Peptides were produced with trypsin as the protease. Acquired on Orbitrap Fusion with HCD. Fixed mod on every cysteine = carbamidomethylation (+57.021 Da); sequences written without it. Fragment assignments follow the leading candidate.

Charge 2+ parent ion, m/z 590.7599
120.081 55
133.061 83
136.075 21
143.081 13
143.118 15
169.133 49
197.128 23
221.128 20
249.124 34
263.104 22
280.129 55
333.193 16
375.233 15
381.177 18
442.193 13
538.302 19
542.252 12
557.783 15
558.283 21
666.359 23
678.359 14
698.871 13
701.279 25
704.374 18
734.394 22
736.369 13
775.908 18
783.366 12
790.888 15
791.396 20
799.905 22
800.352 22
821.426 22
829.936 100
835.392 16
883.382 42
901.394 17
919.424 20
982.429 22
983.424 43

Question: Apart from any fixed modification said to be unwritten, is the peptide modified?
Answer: Nope.

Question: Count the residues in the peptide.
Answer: It has 11 residues.

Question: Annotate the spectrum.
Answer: 133.06 -> y1; 280.13 -> y2; 381.18 -> y3; 143.08 -> b2; 701.28 -> b7; 800.35 -> b8; 901.39 -> b9; 263.10 -> y2-NH3; 883.38 -> b9-H2O; 120.08 -> F immonium

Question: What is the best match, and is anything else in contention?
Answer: {"AAEEGDQVTFN": 0.99}

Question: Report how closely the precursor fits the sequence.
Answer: The calculated m/z is 590.7595, so the error is +0.7 ppm.

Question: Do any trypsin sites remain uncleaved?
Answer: No.

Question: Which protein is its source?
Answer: Trigger factor (tig, A0A0D8FY46), residues 159 to 169.